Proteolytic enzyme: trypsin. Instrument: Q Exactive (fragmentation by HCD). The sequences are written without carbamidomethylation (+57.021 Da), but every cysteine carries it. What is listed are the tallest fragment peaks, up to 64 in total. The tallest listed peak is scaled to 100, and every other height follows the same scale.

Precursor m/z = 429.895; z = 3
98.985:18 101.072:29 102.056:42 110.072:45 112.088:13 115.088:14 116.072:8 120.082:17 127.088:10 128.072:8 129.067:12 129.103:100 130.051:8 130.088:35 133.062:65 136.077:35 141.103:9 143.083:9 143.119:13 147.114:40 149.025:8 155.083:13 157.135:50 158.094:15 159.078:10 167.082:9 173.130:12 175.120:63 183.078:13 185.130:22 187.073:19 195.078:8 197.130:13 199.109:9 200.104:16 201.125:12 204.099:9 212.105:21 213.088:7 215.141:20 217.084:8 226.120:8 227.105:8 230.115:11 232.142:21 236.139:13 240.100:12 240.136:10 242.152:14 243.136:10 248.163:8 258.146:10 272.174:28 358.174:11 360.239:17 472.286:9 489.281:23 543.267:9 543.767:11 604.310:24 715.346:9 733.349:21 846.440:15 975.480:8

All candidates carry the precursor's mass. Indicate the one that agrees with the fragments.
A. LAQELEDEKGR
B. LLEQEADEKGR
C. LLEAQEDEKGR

Candidate A.

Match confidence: very high
Matched peaks: 101.072 -> Imm-Q, 102.056 -> Imm-E, 112.088 -> Imm-R-NH3, 157.135 -> a2, 158.094 -> y1-NH3, 175.120 -> y1, 185.130 -> b2, 232.142 -> y2, 236.139 -> y4-H2O++, 358.174 -> y6-H2O++, 360.239 -> y3, 489.281 -> y4, 543.267 -> y9-H2O++, 543.767 -> y9-H2O++ isotope, 604.310 -> y5, 715.346 -> y6-H2O, 733.349 -> y6, 846.440 -> y7, 975.480 -> y8